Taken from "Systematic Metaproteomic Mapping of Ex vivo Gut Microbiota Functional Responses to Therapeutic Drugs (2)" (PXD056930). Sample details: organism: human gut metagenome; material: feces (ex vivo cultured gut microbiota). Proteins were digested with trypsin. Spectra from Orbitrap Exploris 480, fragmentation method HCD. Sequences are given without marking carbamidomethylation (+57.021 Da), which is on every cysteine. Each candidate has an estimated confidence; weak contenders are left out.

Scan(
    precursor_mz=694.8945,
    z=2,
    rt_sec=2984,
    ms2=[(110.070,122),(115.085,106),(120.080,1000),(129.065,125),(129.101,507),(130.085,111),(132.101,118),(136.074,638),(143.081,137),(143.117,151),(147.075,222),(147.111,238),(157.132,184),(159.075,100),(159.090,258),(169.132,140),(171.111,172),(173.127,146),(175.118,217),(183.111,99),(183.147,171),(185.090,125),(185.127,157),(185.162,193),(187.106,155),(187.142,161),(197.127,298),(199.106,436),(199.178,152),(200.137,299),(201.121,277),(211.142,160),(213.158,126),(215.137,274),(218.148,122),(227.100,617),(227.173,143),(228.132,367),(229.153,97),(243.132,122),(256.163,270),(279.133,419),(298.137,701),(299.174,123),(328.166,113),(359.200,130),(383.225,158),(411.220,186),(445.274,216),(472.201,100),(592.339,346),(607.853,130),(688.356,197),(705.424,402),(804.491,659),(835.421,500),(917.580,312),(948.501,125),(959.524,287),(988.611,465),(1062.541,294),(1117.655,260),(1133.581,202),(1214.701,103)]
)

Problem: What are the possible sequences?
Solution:
1. SSPEAIVLFGGLAK, high, 99%

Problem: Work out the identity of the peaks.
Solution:
147.111,y1+
218.148,y2+
445.274,y5+
592.339,y6+
705.424,y7+
804.491,y8+
917.580,y9+
988.611,y10+
1117.655,y11+
1214.701,y12+
607.853,y12++
472.201,b5+
129.101,y1-H2O+
130.085,y1-NH3+
200.137,y2-H2O+
201.121,y2-NH3+
147.075,a2+
228.132,internal GGL
298.137,internal PEA
411.220,internal PEAI
120.080,Imm-F

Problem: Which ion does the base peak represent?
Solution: The ion Imm-F gives the peak at m/z 120.080; it corresponds to the immonium ion of phenylalanine.